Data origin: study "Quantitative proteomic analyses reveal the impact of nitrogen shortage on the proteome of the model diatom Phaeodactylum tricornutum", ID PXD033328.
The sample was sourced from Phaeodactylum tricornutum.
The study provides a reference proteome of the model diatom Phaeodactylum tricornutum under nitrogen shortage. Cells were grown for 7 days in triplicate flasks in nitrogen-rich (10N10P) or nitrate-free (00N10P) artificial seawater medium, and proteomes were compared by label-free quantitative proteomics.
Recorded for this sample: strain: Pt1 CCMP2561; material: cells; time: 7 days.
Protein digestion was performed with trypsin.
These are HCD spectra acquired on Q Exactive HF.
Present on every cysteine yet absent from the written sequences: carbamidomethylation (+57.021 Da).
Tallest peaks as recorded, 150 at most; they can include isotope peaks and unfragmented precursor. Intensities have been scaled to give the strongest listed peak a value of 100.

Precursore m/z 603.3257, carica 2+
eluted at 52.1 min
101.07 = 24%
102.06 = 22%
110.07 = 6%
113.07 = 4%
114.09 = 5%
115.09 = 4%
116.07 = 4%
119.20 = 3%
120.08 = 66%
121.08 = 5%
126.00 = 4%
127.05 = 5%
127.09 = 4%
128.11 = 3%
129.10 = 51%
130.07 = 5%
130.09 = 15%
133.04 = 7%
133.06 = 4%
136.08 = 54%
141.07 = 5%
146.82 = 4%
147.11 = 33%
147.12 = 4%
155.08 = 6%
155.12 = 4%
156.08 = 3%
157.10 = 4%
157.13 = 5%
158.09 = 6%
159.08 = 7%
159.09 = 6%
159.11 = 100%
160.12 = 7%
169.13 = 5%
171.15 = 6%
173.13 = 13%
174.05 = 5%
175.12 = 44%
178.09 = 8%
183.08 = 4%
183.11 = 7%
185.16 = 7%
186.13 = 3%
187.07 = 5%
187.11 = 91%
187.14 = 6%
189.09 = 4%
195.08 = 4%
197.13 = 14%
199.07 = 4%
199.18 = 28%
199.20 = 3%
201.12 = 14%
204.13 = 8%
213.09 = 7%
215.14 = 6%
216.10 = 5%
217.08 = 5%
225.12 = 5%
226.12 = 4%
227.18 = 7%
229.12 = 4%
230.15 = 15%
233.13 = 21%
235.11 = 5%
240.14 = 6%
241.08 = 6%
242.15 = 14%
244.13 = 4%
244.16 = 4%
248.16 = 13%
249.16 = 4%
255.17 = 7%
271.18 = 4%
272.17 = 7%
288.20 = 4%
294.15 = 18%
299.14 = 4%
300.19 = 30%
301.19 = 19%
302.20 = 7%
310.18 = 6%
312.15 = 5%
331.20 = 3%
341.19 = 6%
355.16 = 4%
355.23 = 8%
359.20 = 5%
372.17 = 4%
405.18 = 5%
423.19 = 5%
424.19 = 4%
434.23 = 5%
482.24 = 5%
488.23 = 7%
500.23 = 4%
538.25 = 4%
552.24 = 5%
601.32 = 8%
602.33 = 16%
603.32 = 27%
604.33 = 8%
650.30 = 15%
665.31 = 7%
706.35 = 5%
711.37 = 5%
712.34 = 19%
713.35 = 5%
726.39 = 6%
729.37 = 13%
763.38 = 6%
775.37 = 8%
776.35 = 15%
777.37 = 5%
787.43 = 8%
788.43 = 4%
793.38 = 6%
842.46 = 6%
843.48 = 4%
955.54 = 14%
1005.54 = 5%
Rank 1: SVLIQLEEM[Oxidation]K - 99%
PTMs: oxidation on M9
Molecular formula: C52H92N12O18S
Theoretical neutral mass: 1204.6373 Da
Mass error: -0.4 ppm
Explained intensity: 39%
Bond coverage: 8 of 9
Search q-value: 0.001
Source protein: 40S ribosomal protein S19 (PTTT1_LOCUS40327, A0A8J9X714)
Stretches of unproven order: S1-V2
Fragment matches:
147.11: y1
294.15: y2
423.19: y3
552.24: y4
665.31: y5
793.38: y6
187.11: b2
300.19: b3
129.10: y1-H2O
130.09: y1-NH3
230.15: y2-CH4SO
405.18: y3-H2O
488.23: y4-CH4SO
601.32: y5-CH4SO
729.37: y6-CH4SO
775.37: y6-H2O
776.35: y6-NH3
842.46: y7-CH4SO
955.54: y8-CH4SO
159.11: a2
355.23: LIQ internal
101.07: Q immonium
102.06: E immonium
160.12: a2 13C